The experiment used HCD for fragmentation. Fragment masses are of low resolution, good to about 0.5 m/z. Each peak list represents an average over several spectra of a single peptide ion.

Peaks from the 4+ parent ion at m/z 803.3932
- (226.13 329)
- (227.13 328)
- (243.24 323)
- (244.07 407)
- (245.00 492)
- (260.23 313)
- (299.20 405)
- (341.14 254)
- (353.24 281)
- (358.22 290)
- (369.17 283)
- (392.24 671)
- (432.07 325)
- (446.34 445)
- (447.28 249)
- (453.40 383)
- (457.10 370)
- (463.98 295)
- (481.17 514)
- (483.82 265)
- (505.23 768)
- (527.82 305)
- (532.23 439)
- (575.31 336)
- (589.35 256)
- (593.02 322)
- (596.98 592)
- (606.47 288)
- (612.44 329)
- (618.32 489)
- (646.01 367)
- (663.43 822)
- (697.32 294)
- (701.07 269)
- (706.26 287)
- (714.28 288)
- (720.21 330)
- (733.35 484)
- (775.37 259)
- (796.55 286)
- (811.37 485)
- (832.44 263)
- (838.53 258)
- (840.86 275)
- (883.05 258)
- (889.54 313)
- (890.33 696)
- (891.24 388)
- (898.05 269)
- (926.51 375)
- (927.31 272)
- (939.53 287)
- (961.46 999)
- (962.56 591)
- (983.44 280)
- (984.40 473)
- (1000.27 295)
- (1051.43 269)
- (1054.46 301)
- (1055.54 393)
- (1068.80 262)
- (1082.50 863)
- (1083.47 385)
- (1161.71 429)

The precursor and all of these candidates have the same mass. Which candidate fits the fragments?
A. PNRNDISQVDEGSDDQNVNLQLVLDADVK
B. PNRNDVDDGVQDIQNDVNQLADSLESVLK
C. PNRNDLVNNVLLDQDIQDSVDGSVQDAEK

B = PNRNDVDDGVQDIQNDVNQLADSLESVLK. Matched b and y ions per candidate: 5 for A, 20 for B and 4 for C.

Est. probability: 99%
Fragment assignments: y2 (260.23), b5++ (299.20), y3-H2O (341.14), y4 (446.34), b8++ (463.98), y5 (575.31), b12++ (663.43), y7 (775.37), b7 (811.37), b15++ (840.86), y8 (890.33), y8 isotope (891.24), b8 (926.51), y9 (961.46), y9 isotope (962.56), b9 (983.44), b19++ (1068.80), b10 (1082.50), b10 isotope (1083.47)